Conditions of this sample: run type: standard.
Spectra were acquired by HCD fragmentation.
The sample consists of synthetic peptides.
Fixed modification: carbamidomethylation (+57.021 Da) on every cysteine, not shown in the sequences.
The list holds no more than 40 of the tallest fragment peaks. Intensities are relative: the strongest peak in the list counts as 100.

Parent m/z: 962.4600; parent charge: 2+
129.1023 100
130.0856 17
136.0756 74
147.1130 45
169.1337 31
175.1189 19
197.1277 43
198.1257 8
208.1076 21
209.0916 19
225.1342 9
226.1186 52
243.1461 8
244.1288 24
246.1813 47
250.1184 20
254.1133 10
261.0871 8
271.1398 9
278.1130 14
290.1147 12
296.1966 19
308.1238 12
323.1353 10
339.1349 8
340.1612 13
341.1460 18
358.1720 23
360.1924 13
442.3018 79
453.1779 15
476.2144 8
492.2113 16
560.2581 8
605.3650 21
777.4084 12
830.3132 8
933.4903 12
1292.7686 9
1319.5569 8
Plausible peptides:
- DKNYGSYYGVGDYPVVK: secure
Error: +0.2 ppm
What each peak is: 129.1023 = y1-H2O, 130.0856 = y1-NH3, 136.0756 = immonium Y, 147.1130 = y1, 169.1337 = internal PV-CO, 197.1277 = internal PV, 226.1186 = b2-H2O, 243.1461 = internal KN, 244.1288 = b2, 246.1813 = y2, 250.1184 = internal NY-CO, 278.1130 = internal NY, 290.1147 = internal YGS-H2O, 296.1966 = internal PVV, 308.1238 = internal YGS, 340.1612 = b3-H2O, 341.1460 = b3-NH3, 358.1720 = b3, 360.1924 = internal YPV, 442.3018 = y4, 605.3650 = y5, 777.4084 = y7, 1319.5569 = b12